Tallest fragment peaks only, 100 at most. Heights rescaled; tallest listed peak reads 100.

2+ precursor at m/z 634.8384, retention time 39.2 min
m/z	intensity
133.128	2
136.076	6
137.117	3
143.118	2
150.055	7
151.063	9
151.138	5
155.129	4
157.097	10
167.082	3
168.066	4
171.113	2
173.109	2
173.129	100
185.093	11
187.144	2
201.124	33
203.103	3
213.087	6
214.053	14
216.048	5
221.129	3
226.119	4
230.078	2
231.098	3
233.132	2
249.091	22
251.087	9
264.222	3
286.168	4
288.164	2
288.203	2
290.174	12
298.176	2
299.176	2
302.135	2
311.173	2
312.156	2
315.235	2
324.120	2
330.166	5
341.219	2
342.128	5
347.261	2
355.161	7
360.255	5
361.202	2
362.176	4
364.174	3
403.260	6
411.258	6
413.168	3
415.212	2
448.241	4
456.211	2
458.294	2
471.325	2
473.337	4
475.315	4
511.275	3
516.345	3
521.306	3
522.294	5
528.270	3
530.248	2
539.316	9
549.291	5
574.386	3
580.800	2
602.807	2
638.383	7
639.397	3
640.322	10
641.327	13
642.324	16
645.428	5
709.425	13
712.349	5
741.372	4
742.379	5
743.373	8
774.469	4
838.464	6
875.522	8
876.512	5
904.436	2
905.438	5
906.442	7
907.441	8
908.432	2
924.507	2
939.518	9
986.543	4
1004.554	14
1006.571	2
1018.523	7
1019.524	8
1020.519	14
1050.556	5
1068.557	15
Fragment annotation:
mz,ion
151.138,y_1+
264.222,y_2+
411.258,y_3+
539.316,y_4+
638.383,y_5+
709.425,y_6+
838.464,y_7+
939.518,y_8+
1068.557,y_9+
201.124,b_2+
330.166,b_3+
133.128,y_1-H2O+
347.261,y_3-CH4SO+
475.315,y_4-CH4SO+
521.306,y_4-H2O+
522.294,y_4-NH3+
574.386,y_5-CH4SO+
645.428,y_6-CH4SO+
774.469,y_7-CH4SO+
1004.554,y_9-CH4SO+
312.156,b_3-H2O+
712.349,b_7-H2O+
173.129,a_2+
302.135,TEA internal
Best hit: TVETEAVQM(ox)LK(+4)
Reliability: 0.99
PTMs: oxidation on M9 and a SILAC label on K11
Molecular formula: C53H89[2H]4N13O20S
Monoisotopic mass: 1267.6632 Da
Share of listed intensity explained: 41%
Cleavages seen: 9 of 10
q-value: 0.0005
Source protein: Serine/threonine-protein phosphatase 2A 56 kDa regulatory subunit delta isoform (PPP2R5D, Q14738)
Residues: 550-560
Residues the ladder does not order: T1-V2

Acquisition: Species sampled: Homo sapiens. The study asks how cells tolerate RNA damage caused by the chemotherapeutic nucleoside analogue azacytidine, and identifies RNF25 as a resistance factor and GCN1/GCN2 as mediators of the integrated stress response. Triple-SILAC-labelled HAP1 cells of different genotypes (control AAVS, RNF25, GCN1 or GCN2 knockout) were treated with cytidine or azacytidine for 4 hours. Labels were pooled, and ubiquitylome (diGly) and phosphoproteome enrichments were analysed. Conditions of this sample: strain: HAP1; material: cells; dose: 5 µM; time: 4 hours; extract: diGly (ubiquitin remnant) peptide enrichment. Proteins were cut into peptides with trypsin. The fragmentation method was HCD, and the measurements were made on Q Exactive Plus.